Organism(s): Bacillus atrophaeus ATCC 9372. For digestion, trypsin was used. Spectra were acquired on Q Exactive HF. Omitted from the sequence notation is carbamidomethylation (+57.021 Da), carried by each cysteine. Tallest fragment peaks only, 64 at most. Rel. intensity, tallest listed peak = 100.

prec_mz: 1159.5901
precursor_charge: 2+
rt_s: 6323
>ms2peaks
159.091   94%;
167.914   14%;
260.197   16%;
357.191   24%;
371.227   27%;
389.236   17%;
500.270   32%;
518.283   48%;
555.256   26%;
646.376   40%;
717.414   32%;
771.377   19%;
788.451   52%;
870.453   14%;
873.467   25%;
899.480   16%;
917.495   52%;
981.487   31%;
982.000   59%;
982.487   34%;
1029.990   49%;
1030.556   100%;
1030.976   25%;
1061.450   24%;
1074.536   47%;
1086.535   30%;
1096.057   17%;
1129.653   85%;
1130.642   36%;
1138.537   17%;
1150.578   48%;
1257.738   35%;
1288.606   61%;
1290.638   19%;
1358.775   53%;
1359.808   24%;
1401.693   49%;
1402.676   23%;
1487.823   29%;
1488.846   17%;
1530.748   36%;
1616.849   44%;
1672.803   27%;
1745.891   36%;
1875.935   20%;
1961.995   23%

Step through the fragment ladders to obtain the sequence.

The precursor's neutral mass is 2317.166 Da, given m/z 1159.5901 and charge 2+.

y ladder (C-terminus first), start = water + proton (19.018):
y2 260.197: +241.179 = a gap that fits K + L/I (order open)
y3 389.236: +129.039 = E
y4 518.283: +129.047 = E
y5 646.376: +128.093 = K
y6 717.414: +71.038 = A
y7 788.451: +71.037 = A
y8 917.495: +129.044 = E
y10 1129.653: +212.158 = a gap that fits L/I + V (order open)
y11 1257.738: +128.085 = K
y12 1358.775: +101.037 = T
y13 1487.823: +129.048 = E
y14 1616.849: +129.026 = E
y15 1745.891: +129.042 = E
From the last y ion to the whole peptide (MH+): 572.28 = a gap of unknown composition

Series: b; read from: N-terminus; start: a proton (1.007):
b ion 357.191: +356.184 = a gap of unknown composition
b ion 1061.450: +704.259 = a gap of unknown composition
b ion 1288.606: +227.156 = a gap that fits A + R, or K + V (order open)
b ion 1401.693: +113.087 = L/I
b ion 1530.748: +129.055 = E
b ion 1672.803: +142.055 = possibly A + A

Given the precursor mass, the b ion at 357.191 and the y ion at 1745.891 break bonds that are 216.10 apart: a gap of unknown composition
Given the precursor mass, the b ion at 1288.606 and the y ion at 1129.653 break bonds that are 99.08 apart: V

So far the sequence reads [gap 356.184][gap 216.10]EEETKVLEAAKEE[gap 241.179], with masses in place of the unread parts. Read L as L or I.

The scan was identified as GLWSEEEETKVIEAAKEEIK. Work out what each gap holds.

The gap of 356.184 is GLW, calculated 356.185.
The gap of 216.10 is SE, calculated 216.075.
The gap of 241.179 is IK, calculated 241.179.
The peptide's calculated mass is 2317.169 Da.

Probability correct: 99%
Peak assignments: imm. W at 159.091, y(10) at 1129.653, b(11) at 1288.606, y(12) at 1358.775, y(7) at 788.451, y(8) at 917.495, b(12) at 1401.693, b(18)(2+) at 1029.990, prec-H2O(2+) at 1150.578, y(4) at 518.283, y(18)(2+) at 1074.536, y(14) at 1616.849, y(5) at 646.376, b(13) at 1530.748, y(15) at 1745.891, y(11) at 1257.738, y(4)-H2O at 500.270, y(6) at 717.414, y(17)(2+) at 981.487, b(19)(2+) at 1086.535, y(13) at 1487.823, b(15) at 1672.803, y(3)-H2O at 371.227, b(5)-H2O at 555.256, y(15)(2+) at 873.467, b(9) at 1061.450, b(3) at 357.191, y(17) at 1961.995, y(3) at 389.236, y(2) at 260.197, y(8)-H2O at 899.480